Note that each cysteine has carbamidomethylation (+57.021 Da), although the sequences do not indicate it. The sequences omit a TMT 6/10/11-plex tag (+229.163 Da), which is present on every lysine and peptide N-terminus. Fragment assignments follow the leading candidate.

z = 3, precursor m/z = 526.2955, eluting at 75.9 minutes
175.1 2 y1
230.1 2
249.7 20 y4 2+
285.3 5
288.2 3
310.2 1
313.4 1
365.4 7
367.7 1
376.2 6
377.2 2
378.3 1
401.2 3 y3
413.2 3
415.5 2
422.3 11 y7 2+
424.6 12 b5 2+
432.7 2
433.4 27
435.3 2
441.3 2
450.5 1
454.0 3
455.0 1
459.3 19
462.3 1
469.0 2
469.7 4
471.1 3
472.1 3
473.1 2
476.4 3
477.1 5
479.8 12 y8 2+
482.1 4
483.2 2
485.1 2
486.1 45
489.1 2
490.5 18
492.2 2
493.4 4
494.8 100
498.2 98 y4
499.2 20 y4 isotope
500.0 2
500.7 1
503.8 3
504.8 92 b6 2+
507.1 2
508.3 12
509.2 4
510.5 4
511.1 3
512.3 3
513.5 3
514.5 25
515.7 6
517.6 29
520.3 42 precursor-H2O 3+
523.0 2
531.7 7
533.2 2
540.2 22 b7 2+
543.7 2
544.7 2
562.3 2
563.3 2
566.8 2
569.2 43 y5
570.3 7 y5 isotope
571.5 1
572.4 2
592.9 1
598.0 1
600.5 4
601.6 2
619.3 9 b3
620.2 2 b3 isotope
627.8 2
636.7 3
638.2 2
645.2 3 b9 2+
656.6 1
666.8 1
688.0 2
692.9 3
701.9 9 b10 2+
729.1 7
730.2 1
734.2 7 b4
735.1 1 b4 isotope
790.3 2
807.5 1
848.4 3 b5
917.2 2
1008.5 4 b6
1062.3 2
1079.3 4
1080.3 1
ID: YLLDNCAPLLR (0.99)
Modified residues: only the fixed ones
Error: +0.1 ppm
Bonds covered: 8 of 10
From protein: Stalled ribosome sensor GCN1 (Gcn1, E9PVA8)
Neutral mass: 1575.865 Da

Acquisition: The material is from Mus musculus. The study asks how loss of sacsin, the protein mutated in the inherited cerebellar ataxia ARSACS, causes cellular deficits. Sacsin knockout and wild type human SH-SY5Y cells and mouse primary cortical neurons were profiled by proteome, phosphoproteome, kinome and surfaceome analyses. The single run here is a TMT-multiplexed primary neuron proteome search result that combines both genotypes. The sample was digested using trypsin. The method of fragmentation was CID. The fragment scans are low resolution (about ±0.5 m/z).